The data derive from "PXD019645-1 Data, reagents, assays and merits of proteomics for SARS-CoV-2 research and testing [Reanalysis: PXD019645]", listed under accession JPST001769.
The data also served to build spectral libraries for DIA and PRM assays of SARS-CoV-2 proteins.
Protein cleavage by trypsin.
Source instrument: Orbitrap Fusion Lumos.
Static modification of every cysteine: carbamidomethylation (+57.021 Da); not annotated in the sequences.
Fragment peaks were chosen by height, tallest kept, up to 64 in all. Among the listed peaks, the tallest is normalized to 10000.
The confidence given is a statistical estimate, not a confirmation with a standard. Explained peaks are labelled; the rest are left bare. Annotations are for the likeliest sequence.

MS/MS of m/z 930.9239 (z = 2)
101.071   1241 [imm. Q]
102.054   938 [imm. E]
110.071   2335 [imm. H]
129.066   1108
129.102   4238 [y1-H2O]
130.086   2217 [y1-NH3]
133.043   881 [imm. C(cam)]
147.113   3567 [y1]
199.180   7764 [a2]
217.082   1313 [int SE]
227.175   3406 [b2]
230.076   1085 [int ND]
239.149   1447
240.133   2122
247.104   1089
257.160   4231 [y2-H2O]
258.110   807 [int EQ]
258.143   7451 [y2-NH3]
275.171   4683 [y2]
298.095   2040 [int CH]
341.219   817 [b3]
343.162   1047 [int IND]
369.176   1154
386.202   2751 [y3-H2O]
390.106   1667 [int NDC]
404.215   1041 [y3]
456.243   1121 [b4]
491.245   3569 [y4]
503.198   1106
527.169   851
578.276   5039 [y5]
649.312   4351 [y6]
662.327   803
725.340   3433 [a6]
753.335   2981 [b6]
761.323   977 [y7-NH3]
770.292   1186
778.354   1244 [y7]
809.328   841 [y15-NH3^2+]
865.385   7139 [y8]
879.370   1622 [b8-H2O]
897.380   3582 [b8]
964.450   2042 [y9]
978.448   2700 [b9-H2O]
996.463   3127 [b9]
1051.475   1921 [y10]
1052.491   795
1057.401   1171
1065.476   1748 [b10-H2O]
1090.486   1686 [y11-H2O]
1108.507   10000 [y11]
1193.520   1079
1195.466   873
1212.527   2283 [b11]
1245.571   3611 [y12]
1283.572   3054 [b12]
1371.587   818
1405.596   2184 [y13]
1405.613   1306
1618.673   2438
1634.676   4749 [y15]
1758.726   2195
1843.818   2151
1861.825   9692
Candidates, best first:
1. LINDCHGSVSEASSEQK, probability 99%
Modifications: only the fixed ones
Elemental formula: C74H121N23O31S
Calculated monoisotopic mass: 1859.8320 Da
Share of listed intensity explained: 80%
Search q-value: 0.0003
Measured neutral mass: 1859.833 Da
Order not shown by the fragments: none